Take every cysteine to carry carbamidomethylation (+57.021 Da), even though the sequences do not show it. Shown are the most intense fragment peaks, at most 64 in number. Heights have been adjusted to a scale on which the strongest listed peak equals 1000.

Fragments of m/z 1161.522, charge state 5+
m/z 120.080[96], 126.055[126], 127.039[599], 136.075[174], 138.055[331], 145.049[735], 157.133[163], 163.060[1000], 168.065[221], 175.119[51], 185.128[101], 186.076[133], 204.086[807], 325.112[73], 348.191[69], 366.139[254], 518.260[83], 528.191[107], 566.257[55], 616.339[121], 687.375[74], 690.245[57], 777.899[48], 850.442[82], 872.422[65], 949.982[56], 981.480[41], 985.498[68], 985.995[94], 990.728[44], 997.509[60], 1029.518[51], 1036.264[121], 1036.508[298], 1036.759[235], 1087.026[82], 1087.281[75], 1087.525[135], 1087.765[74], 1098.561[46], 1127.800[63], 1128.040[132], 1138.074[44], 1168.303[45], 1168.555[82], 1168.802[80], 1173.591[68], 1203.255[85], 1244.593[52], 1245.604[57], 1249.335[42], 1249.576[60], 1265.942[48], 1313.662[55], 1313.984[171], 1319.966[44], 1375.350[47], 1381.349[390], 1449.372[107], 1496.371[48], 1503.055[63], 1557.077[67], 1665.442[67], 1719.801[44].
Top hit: ALYSTPIHIWDKETGSVASFAASFN(+1864.63)FTFYAPDTKR (confidence 90%)
PTMs: an N-glycan of composition HexNAc2Hex9 on N25
Chemical formula: C254H380N46O108
Monoisotopic mass: 5802.5657 Da
Bond coverage: 13 of 34
Protein: Lectin (LE1, P05046)
Precursor neutral mass: 5802.574 Da
Residues whose order the peaks leave open: A1-L2, S4-E13, T14-V17, S19-A21, S23-F26, P31-K34
Peak labels:
* 175.119 = y1
* 616.339 = y5
* 687.375 = y6
* 850.442 = y7
* 997.509 = y8
* 1098.561 = y9
* 185.128 = b2
* 348.191 = b3
* 777.899 = b13²⁺
* 949.982 = b17²⁺
* 985.498 = b18²⁺
* 1138.074 = b21²⁺
* 1173.591 = b22²⁺
* 981.480 = b27³⁺
* 518.260 = b5-H2O
* 157.133 = a2
* 138.055 = HexNAc fragment oxonium
* 168.065 = HexNAc-2H2O oxonium
* 186.076 = HexNAc-H2O oxonium
* 204.086 = HexNAc oxonium
* 366.139 = HexHexNAc oxonium
* 528.191 = Hex2HexNAc oxonium
* 1036.264 = Y1⁴⁺
* 1087.026 = Y2⁴⁺
* 1381.349 = Y1³⁺
* 1503.055 = Y3³⁺
* 1557.077 = Y4³⁺
* 120.080 = F immonium
* 136.075 = Y immonium
* 985.995 = b18²⁺ 13C
* 1036.508 = Y1⁴⁺ 13C
* 1036.759 = Y1⁴⁺ 13C2
* 1087.281 = Y2⁴⁺ 13C
* 1087.525 = Y2⁴⁺ 13C2

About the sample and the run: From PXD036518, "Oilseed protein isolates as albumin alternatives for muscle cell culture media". Experimental condition: organism: Glycine max; material: soybean protein isolate; extract: alkaline extraction, acid precipitation, soluble at pH 7.2, ultrafiltration 3 kDa. The digestion used trypsin. The mass spectrometer used was Orbitrap Exploris 480, with HCD as the fragmentation method.